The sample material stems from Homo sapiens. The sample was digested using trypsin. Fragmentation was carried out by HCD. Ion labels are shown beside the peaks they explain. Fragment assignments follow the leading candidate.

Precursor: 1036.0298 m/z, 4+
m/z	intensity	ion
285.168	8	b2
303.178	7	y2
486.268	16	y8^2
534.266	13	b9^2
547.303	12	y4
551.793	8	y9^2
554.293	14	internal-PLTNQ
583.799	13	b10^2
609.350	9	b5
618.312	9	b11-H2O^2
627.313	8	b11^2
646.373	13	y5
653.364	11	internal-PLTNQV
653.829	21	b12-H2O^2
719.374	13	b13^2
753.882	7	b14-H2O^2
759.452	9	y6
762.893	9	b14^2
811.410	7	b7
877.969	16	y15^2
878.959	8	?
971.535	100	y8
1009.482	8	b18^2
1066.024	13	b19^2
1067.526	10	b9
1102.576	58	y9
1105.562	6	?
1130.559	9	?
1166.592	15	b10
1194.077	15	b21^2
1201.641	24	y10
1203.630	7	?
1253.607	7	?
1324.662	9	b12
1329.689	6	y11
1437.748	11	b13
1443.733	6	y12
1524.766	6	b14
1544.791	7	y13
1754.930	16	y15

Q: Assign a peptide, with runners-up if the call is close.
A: RQPNISDQQVSALSYSDQIQQPLTNQVMPDIVMLQR (confidence 99%)

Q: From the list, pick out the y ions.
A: y2, y4, y5, y6, y8, y9, y10, y11, y12, y13 and y15.

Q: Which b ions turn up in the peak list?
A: b2, b5, b7, b9, b10, b11, b12, b13, b14, b18, b19 and b21.